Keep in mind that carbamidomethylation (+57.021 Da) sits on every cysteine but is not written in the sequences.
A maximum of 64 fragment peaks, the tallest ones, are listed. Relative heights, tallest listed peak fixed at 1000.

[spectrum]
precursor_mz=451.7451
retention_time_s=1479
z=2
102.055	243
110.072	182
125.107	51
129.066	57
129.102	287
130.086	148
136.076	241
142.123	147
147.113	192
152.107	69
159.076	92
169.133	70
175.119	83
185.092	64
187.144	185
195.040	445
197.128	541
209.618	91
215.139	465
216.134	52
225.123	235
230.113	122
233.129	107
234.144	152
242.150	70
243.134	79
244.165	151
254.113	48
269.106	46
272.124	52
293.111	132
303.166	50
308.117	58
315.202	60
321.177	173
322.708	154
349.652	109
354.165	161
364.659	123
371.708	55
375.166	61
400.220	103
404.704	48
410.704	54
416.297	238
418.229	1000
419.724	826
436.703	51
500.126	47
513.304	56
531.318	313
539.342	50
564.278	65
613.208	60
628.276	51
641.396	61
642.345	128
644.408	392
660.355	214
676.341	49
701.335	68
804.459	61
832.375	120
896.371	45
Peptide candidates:
1) ELELPSSK (confidence 99%)
PTMs: none | Order not fixed by the main ion series: E1-L2
Labelled peaks: 102.055 -> a1, 129.102 -> y1-18, 130.086 -> y1-17, 147.113 -> y1, 209.618 -> y4^2, 215.139 -> a2, 216.134 -> y2-18, 225.123 -> b2-18, 234.144 -> y2, 243.134 -> b2, 254.113 -> int PSS-18, 272.124 -> int PSS, 303.166 -> y3-18, 321.177 -> y3, 354.165 -> b3-18, 400.220 -> y4-18, 418.229 -> y4, 513.304 -> y5-18, 531.318 -> y5, 642.345 -> y6-18, 660.355 -> y6

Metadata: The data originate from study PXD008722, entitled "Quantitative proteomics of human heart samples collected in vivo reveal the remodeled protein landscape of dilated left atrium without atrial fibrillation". Sample from Homo sapiens. Sample details: material: right atrium biopsy; clinical group: mitral valve regurgitation; fraction: 5. For digestion, trypsin was used. Precursors were fragmented using HCD; instrument: Q Exactive.